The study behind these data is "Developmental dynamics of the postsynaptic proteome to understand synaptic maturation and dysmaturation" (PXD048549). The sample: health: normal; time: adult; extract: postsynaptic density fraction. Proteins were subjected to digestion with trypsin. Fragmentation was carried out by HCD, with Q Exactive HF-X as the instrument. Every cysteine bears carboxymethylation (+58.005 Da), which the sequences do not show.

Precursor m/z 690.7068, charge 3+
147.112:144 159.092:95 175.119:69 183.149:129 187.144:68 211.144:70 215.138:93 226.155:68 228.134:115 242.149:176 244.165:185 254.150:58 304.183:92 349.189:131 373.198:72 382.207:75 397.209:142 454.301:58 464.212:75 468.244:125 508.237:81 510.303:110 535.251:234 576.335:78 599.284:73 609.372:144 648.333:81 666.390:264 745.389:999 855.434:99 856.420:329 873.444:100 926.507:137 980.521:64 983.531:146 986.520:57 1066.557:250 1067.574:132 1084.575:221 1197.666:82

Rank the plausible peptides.
KGPNIVGPYGTLQPIADAMK (99%)

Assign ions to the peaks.
147.112: y1+
349.189: y3+
464.212: y4+
535.251: y5+
648.333: y6+
745.389: y7+
373.198: y7++
873.444: y8+
986.520: y9+
510.303: b5+
609.372: b6+
666.390: b7+
926.507: b9+
983.531: b10+
1084.575: b11+
1197.666: b12+
855.434: y8-H2O+
856.420: y8-NH3+
1066.557: b11-H2O+
183.149: internal-PI-CO
187.144: internal-TL-CO
211.144: internal-PI
215.138: internal-TL
228.134: internal-NI
242.149: internal-LQ
254.150: internal-VGP
382.207: internal-GPNI
397.209: internal-PIAD
468.244: internal-PIADA
599.284: internal-PIADAM

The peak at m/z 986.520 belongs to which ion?
The annotation at m/z 986.520 is y9+, which stands for the last 9 residues (LQPIADAMK), charge 1+.